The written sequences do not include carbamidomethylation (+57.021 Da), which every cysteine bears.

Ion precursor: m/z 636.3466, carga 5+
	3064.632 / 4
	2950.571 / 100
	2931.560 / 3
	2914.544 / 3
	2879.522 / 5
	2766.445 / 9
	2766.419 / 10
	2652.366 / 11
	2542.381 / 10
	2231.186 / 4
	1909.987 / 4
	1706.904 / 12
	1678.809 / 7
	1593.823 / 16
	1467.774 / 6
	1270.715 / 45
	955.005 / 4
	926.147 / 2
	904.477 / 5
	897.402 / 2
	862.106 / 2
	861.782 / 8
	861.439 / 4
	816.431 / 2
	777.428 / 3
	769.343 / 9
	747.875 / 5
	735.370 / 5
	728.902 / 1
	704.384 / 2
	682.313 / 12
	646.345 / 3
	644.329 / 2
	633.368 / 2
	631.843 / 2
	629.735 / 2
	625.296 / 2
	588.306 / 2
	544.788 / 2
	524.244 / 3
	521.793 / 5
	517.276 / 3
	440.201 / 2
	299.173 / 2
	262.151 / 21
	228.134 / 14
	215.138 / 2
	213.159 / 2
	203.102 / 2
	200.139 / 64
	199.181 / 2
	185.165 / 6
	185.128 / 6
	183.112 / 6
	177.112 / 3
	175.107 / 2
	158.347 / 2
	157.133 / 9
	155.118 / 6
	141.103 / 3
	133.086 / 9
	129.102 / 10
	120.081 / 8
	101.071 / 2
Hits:
1. NIAIIAHVDHGKTTLVDKLLQQSGTFDSR 99%
Modifications: none
Chemical formula: C139H229N41O44
Precursor mass error: +0.8 ppm
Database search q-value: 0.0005
Precursor neutral mass: 3176.697 Da
Order not fixed by the main ion series: N1-I2, I5-A6, H7-D9, H10-K12, D17-Q21, F26-D27, S28-R29
Fragment ions:
	3064.632 / 4 <?>
	2950.571 / 100 <y_27>
	2931.560 / 3 <?>
	2914.544 / 3 <?>
	2879.522 / 5 <y_26>
	2766.445 / 9 <y_25>
	2766.419 / 10 <?>
	2652.366 / 11 <?>
	2542.381 / 10 <?>
	2231.186 / 4 <y_20>
	1909.987 / 4 <?>
	1706.904 / 12 <y_15>
	1678.809 / 7 <?>
	1593.823 / 16 <y_14>
	1467.774 / 6 <?>
	1270.715 / 45 <?>
	955.005 / 4 <y_17 2+>
	926.147 / 2 <?>
	904.477 / 5 <y_16 2+>
	897.402 / 2 <y_8>
	862.106 / 2 <?>
	861.782 / 8 <?>
	861.439 / 4 <y_23 3+>
	816.431 / 2 <?>
	777.428 / 3 <?>
	769.343 / 9 <y_7>
	747.875 / 5 <y_13 2+>
	735.370 / 5 <?>
	728.902 / 1 <?>
	704.384 / 2 <?>
	682.313 / 12 <y_6>
	646.345 / 3 <?>
	644.329 / 2 <?>
	633.368 / 2 <?>
	631.843 / 2 <?>
	629.735 / 2 <?>
	625.296 / 2 <y_5>
	588.306 / 2 <?>
	544.788 / 2 <?>
	524.244 / 3 <y_4>
	521.793 / 5 <?>
	517.276 / 3 <?>
	440.201 / 2 <y_8-H2O 2+>
	299.173 / 2 <b_3>
	262.151 / 21 <y_2>
	228.134 / 14 <b_2>
	215.138 / 2 <internal TL>
	213.159 / 2 <internal LV>
	203.102 / 2 <internal TT>
	200.139 / 64 <a_2>
	199.181 / 2 <?>
	185.165 / 6 <internal LV-CO>
	185.128 / 6 <internal IA>
	183.112 / 6 <?>
	177.112 / 3 <?>
	175.107 / 2 <internal TT-CO>
	158.347 / 2 <?>
	157.133 / 9 <internal IA-CO>
	155.118 / 6 <?>
	141.103 / 3 <?>
	133.086 / 9 <?>
	129.102 / 10 <?>
	120.081 / 8 <immonium F>
	101.071 / 2 <immonium Q>

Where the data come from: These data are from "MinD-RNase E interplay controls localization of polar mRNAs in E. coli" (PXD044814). This sample is of Escherichia coli origin. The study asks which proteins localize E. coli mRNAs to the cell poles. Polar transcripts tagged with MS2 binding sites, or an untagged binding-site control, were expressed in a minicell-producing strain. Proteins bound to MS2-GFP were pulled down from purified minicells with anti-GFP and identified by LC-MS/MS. Minicells purified and lysed; anti-GFP pull-down of MS2-GFP-bound mRNA-protein complexes; on-bead trypsin digestion, C18 stage tips; nano-UPLC (Easy-nLC1000) 240-min gradient on Q Exactive Plus, HCD; MaxQuant/Perseus analysis. The sample: strain: chi1488 (minicell-producing); material: minicells (cell poles); extract: anti-GFP pull-down of MS2-GFP-bound RNA, on-bead tryptic digest. Protein digestion was performed with trypsin. Data were collected on Q Exactive Plus. Fragment m/z values are singly charged equivalents where a charge could be assigned, and as recorded otherwise.